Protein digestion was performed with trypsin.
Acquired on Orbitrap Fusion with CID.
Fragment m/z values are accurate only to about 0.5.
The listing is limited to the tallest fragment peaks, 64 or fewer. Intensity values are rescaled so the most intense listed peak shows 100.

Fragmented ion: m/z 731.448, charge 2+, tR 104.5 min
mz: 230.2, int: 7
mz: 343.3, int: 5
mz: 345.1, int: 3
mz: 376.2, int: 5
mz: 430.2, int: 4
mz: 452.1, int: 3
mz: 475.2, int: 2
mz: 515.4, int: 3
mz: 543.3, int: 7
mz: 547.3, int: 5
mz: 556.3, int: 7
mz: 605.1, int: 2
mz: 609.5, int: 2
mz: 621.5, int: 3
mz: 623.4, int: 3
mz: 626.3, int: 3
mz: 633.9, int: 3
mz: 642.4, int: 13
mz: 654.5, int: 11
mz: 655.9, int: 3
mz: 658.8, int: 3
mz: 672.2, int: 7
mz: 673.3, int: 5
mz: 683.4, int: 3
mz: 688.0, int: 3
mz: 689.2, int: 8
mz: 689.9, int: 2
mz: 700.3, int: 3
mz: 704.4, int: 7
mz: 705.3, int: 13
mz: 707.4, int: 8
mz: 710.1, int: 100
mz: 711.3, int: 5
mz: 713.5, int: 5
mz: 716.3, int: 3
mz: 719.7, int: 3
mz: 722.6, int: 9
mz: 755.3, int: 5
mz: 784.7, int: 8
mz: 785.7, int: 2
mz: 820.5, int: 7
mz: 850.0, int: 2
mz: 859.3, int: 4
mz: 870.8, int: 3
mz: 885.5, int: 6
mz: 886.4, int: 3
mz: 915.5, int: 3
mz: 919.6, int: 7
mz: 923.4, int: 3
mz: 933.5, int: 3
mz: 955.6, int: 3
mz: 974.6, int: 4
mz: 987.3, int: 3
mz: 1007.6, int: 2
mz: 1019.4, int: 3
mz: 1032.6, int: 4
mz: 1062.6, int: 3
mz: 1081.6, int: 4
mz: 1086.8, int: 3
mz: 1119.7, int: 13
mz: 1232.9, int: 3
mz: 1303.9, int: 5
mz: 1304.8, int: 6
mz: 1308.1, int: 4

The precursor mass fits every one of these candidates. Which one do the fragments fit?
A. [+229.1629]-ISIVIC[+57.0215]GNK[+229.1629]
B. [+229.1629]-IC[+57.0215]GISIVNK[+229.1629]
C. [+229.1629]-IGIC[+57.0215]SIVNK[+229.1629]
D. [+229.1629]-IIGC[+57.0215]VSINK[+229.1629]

It's A: [+229.1629]-ISIVIC[+57.0215]GNK[+229.1629]. Matched b and y ions by option: 14 for A, 6 for B, 7 for C and 7 for D.

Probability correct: 99%
Peaks accounted for:
ion	m/z
b1	343.3
y1	376.2
b2	430.2
a3	515.4
b3	543.3
y3	547.3
b4	642.4
y4	707.4
precursor-H2O^2+	722.6
y5	820.5
b6	915.5
y6	919.6
y7	1032.6
y8	1119.7